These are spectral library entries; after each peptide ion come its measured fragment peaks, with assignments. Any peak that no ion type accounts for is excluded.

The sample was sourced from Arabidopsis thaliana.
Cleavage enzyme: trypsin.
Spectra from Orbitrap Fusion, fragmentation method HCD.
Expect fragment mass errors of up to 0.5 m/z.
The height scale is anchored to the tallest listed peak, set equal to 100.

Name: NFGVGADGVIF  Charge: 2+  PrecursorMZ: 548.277
234.13:73 a2|244.08:24 b2-H2O|262.01:41 b2|279.17:100 y2|319.13:83 b3
400.21:50 b4-H2O|418.21:28 b4|458.23:23 b5-NH3|475.18:25 b5|539.44:19 parent-H2O(2+)
644.33:20 b7-NH3|661.25:25 b7|701.25:53 b8-NH3|702.33:26 b8-NH3 isotope|718.31:47 b8
800.39:68 b9-NH3|801.55:37 b9-NH3 isotope|817.38:43 b9|818.52:20 b9 isotope
How sure: confident

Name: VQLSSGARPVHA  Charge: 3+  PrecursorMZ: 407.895
211.11:26 b2-NH3|227.11:57 y2|258.34:31 b5(2+)|398.01:19 y8(2+)|441.61:51 y9(2+)
497.80:18 y10(2+)|572.29:17 b6|707.45:25 y7|794.46:60 y8|795.31:27 y8 isotope
879.46:25 b9-NH3|881.46:100 y9|882.52:44 y9 isotope
How sure: confident

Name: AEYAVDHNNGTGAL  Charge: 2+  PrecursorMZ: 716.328
201.09:100 b2|203.11:55 y2|260.25:53 y3|364.19:54 b3|435.32:35 b4
707.34:25 parent-H2O(2+)|900.38:26 b8|997.55:28 y10|1014.51:24 b9|1068.49:29 y11
1214.51:31 y12-NH3|1229.48:49 b12|1230.49:24 b12 isotope
How sure: confident

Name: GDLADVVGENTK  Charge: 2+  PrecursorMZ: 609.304
286.18:64 b3|357.21:20 b4|362.27:24 y3|454.26:15 b5-H2O|472.20:13 b5
548.27:91 y5|549.36:19 y5 isotope|571.31:18 b6|647.33:81 y6|648.44:26 y6 isotope
746.38:41 y7|747.47:22 y7 isotope|861.46:100 y8|862.43:34 y8 isotope|932.48:65 y9
933.45:36 y9 isotope|953.44:10 b10-NH3
How sure: confident

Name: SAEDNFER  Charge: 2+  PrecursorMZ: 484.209
286.11:6 y2-H2O|304.19:13 y2|451.27:15 y3|475.24:6 parent-H2O(2+)|548.31:5 y4-NH3
565.30:42 y4|566.35:13 y4 isotope|663.29:6 y5-NH3|680.27:63 y5|681.36:28 y5 isotope
791.39:18 y6-H2O|809.36:100 y6|810.33:35 y6 isotope|880.35:10 y7
How sure: confident